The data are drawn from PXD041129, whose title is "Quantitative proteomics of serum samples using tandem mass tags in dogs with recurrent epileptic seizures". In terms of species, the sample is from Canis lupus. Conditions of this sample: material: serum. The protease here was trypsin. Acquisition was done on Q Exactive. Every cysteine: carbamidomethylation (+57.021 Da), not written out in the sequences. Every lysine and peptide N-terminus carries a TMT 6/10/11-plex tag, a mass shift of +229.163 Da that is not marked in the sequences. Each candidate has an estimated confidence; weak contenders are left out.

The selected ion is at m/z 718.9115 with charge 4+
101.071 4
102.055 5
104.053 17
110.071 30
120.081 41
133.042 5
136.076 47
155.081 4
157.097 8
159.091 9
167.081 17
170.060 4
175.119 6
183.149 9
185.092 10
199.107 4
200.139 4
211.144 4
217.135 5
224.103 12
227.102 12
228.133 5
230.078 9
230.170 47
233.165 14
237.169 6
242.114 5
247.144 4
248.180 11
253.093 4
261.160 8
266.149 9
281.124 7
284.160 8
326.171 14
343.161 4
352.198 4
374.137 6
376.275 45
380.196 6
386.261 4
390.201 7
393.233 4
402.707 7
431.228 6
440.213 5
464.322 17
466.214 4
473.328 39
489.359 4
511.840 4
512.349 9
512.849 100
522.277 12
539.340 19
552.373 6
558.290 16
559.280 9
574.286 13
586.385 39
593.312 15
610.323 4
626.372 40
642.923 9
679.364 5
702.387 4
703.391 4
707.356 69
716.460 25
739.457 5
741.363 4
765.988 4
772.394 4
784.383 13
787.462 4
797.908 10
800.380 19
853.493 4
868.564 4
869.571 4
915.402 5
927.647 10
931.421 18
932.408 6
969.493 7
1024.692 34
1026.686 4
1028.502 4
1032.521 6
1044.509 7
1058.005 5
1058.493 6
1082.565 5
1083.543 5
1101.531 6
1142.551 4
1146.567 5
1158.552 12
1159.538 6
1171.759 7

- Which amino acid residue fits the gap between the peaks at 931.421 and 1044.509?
  With a residue mass of 113.084, leucine or isoleucine (L/I) matches the gap of 113.088.

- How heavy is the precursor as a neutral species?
  2871.617 Da, i.e. (m/z − 1.00728) × 4.

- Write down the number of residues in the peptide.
  Residues: 20.

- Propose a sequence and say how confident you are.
  CPAPEM[+15.9949]LGGPSVFIFPPKPK
Estimated probability: 0.90

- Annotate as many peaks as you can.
  m/z 102.055: Imm-E
m/z 104.053: Imm-M
m/z 120.081: Imm-F
m/z 133.042: Imm-C(cam)
m/z 224.103: internal GPS-H2O
m/z 228.133: internal LGG
m/z 230.170: cleaved tag
m/z 237.169: y2²⁺
m/z 242.114: internal GPS
m/z 266.149: internal PAP
m/z 284.160: internal PSV
m/z 374.137: internal PEM[+15.9949]
m/z 376.275: y1
m/z 390.201: b1
m/z 431.228: internal PSVF
m/z 464.322: y4²⁺
m/z 473.328: y2
m/z 512.849: y5²⁺
m/z 552.373: internal PPK
m/z 558.290: b3
m/z 586.385: y6²⁺
m/z 642.923: y7²⁺
m/z 716.460: y8²⁺
m/z 765.988: y9²⁺
m/z 784.383: b5
m/z 927.647: y4
m/z 931.421: b6
m/z 1024.692: y5
m/z 1044.509: b7
m/z 1101.531: b8
m/z 1158.552: b9
m/z 1171.759: y6

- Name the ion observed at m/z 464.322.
  m/z 464.322: y4²⁺, the last 4 residues (PKPK), charge 2+.

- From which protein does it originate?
  Ig-like domain-containing protein (A0A8C0M9A5), residues 312 to 331; the same sequence is also encoded elsewhere (other genes: 16).